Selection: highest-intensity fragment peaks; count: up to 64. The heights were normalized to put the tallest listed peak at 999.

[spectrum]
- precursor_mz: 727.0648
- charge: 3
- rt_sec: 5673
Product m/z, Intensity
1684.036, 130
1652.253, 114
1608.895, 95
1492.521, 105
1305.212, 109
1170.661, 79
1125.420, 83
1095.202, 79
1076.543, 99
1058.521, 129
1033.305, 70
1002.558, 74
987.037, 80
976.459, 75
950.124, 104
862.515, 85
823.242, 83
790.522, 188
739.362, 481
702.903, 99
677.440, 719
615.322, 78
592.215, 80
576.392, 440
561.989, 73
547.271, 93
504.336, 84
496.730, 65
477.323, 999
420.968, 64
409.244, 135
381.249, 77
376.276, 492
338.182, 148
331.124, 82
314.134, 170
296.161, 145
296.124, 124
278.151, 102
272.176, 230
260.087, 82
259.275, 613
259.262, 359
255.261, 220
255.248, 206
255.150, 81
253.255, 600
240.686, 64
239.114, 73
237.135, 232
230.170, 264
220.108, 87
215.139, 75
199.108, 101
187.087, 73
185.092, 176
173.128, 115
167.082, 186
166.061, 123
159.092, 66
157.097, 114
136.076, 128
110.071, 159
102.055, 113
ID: VHTPPTIASGDPSELTVTK(tmt), probable, 90%
Mods: a TMT 6/10/11-plex tag on K19 | Formula: C93[13C]4H160N23[15N]O32 | Mass error: -0.4 ppm | Share of listed intensity explained: 44% | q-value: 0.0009 | Source protein: Hemicentin (MGAL_10B080493, A0A8B6D6P0)
Assigned peaks:
| m/z | ion |
|---|---|
| 102.055 | immonium E |
| 110.071 | immonium H |
| 230.170 | intact tag |
| 237.135 | b2+ |
| 260.087 | internal-SGD |
| 278.151 | internal-TPP-H2O |
| 296.124 | internal-PSE-H2O |
| 296.161 | internal-TPP |
| 314.134 | internal-PSE |
| 331.124 | internal-ASGD |
| 338.182 | b3+ |
| 376.276 | y1+ |
| 409.244 | internal-PPTI |
| 477.323 | y2+ |
| 576.392 | y3+ |
| 615.322 | b6-H2O+ |
| 677.440 | y4+ |
| 790.522 | y5+ |
| 1058.521 | b11-H2O+ |
| 1076.543 | b11+ |

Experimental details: The origin of the sample is Mytilus galloprovincialis. Hemolymph pools centrifuged into hemocytes and serum; urea/thiourea/CHAPS lysis, acetone precipitation, TCEP/IAA, trypsin digestion; TMT-10plex labelling (5 control, 5 infected), high-pH reversed-phase fractionation into 8 fractions; nanoLC-MS/MS on LTQ-Orbitrap Elite. For digestion, trypsin was used. Mass spectrometer: LTQ Orbitrap Elite.